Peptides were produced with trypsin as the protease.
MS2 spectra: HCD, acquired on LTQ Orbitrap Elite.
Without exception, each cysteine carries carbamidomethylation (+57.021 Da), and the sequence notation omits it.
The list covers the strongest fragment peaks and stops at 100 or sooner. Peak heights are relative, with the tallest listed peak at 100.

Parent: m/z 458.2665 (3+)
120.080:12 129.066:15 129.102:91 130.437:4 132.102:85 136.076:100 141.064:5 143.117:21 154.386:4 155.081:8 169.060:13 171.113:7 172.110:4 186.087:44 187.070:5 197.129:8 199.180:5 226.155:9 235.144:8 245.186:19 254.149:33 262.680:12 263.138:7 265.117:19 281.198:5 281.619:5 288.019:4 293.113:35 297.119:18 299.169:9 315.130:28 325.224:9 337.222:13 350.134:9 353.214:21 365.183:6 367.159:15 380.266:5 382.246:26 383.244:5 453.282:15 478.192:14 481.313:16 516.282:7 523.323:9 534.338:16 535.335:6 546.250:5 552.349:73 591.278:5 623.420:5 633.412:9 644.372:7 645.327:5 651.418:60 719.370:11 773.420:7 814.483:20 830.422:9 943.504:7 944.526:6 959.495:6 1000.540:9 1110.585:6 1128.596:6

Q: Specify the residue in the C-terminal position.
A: L/I, leucine or isoleucine.

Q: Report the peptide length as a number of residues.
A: Length: 13 residues.

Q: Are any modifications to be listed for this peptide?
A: No, none to report.

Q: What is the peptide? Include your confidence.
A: GLKPGVVYEGQLI
Posterior probability: 0.99

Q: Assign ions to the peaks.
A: y1 (132.10); y2 (245.19); b2 (171.11); b5 (453.28); b6 (552.35); b7 (651.42); b8 (814.48); b10 (1000.54); b11 (1128.60); b3-H2O (281.20); b6-H2O (534.34); b7-H2O (633.41); b11-H2O (1110.59); a2 (143.12); a7 (623.42); internal PG (155.08); internal EG-H2O (169.06); internal GQ (186.09); internal EG (187.07); internal KP (226.16); internal VY-CO (235.14); internal PGV (254.15); internal VY (263.14); internal YE-CO (265.12); internal YE (293.11); internal EGQ-H2O (297.12); internal GQL (299.17); internal EGQ (315.13); internal YEG (350.13); internal KPGV (382.25); internal YEGQ (478.19); internal PGVVY (516.28); internal PGVVYE (645.33); imm Y (136.08)

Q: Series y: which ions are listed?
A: y1 and y2.

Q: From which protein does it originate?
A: Fibronectin (FN1, P02751), residues 670 to 682.